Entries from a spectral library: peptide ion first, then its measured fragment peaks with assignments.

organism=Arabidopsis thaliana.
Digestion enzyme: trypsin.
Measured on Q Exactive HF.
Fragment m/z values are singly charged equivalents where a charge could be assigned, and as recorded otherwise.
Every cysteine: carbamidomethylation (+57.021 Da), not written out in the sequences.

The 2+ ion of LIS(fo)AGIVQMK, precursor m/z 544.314
199.180 : 1.00 <a2+>, 86.097 : 0.93 <Imm-L/I>, 201.123 : 0.62 <internal IS(fo)-CO>, 861.448 : 0.51 <y8+>
229.118 : 0.24 <internal IS(fo)>, 227.175 : 0.23 <b2+>, 843.435 : 0.23 <y8-H2O+>, 643.393 : 0.13
675.388 : 0.11 <y6+>, 1401.756 : 0.11, 505.283 : 0.11 <y4+>, 1074.567 : 0.10
406.212 : 0.10 <y3+>, 943.531 : 0.10, 344.145 : 0.08, 714.432 : 0.08
328.186 : 0.08, 357.176 : 0.08 <internal IS(fo)AG>, 746.418 : 0.06 <y7+>, 389.184 : 0.06 <y3-NH3+>
339.165 : 0.06, 974.531 : 0.06 <y9+>, 120.081 : 0.06, 278.153 : 0.05 <y2+>
438.235 : 0.05, 311.171 : 0.05, 129.102 : 0.05 <y1-H2O+>, 388.204 : 0.05 <y3-H2O+>
342.200 : 0.05 <b3+>, 228.134 : 0.05 <internal VQ>, 480.257 : 0.05, 261.156 : 0.05
587.322 : 0.04, 147.113 : 0.04 <y1+>, 110.072 : 0.04, 296.197 : 0.04
842.476 : 0.04, 136.076 : 0.04, 185.165 : 0.04, 456.243 : 0.04
Confidence: fairly confident, 90%

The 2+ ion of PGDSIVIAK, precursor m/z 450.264
899.529 : 1.00, 129.102 : 0.87 <y1-H2O+>, 70.066 : 0.84 <Imm-P>, 86.097 : 0.73 <Imm-L/I>
244.165 : 0.56, 201.123 : 0.39 <y2-NH3+>, 147.113 : 0.30 <y1+>, 72.081 : 0.28 <Imm-V>
218.150 : 0.25 <y2+>, 84.081 : 0.22 <Imm-K-NH3>, 802.466 : 0.21 <y8+>, 155.081 : 0.16 <b2+>
183.113 : 0.15, 270.110 : 0.14 <b3+>, 74.061 : 0.13, 569.291 : 0.13 <b6+>
175.119 : 0.12, 672.396 : 0.12, 130.087 : 0.12 <y1-NH3+>, 173.128 : 0.11
185.165 : 0.11, 242.186 : 0.11, 312.155 : 0.10, 143.118 : 0.10
120.081 : 0.10, 132.102 : 0.10, 331.237 : 0.10 <y3+>, 110.072 : 0.09
472.285 : 0.09, 881.521 : 0.08, 427.223 : 0.08, 470.226 : 0.08 <b5+>
212.102 : 0.08, 838.381 : 0.08, 127.087 : 0.07 <a2+>, 393.209 : 0.06
357.141 : 0.06 <b4+>, 136.076 : 0.06, 229.119 : 0.06, 452.218 : 0.06 <b5-H2O+>
Confidence: confident, 99%

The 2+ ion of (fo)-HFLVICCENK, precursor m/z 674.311
313.128 : 1.00 <b2+>, 166.061 : 0.75 <b1+>, 1329.607 : 0.63, 426.213 : 0.57 <b3+>
823.342 : 0.49 <y6+>, 922.412 : 0.46 <y7+>, 1346.816 : 0.45, 1035.495 : 0.40 <y8+>
525.282 : 0.33 <b4+>, 710.260 : 0.31 <y5+>, 110.072 : 0.29 <Imm-H>, 1706.892 : 0.23
1347.586 : 0.23, 285.134 : 0.22 <a2+>, 129.102 : 0.21 <y1-H2O+>, 136.076 : 0.20
261.156 : 0.19 <y2+>, 228.134 : 0.17, 1120.543 : 0.16, 200.139 : 0.14
550.229 : 0.13 <y4+>, 120.081 : 0.12 <Imm-F>, 147.113 : 0.12 <y1+>, 295.119 : 0.12 <b2-H2O+>
906.464 : 0.10, 398.218 : 0.10 <a3+>, 638.386 : 0.10, 386.215 : 0.09
130.086 : 0.09 <y1-NH3+>, 408.202 : 0.08 <b3-H2O+>, 1182.569 : 0.08 <y9+>, 199.181 : 0.08
270.145 : 0.08, 175.119 : 0.07, 288.155 : 0.07, 343.163 : 0.07
948.560 : 0.07, 227.175 : 0.07, 1319.617 : 0.07, 138.066 : 0.07 <a1+>
Confidence: fairly confident, 90%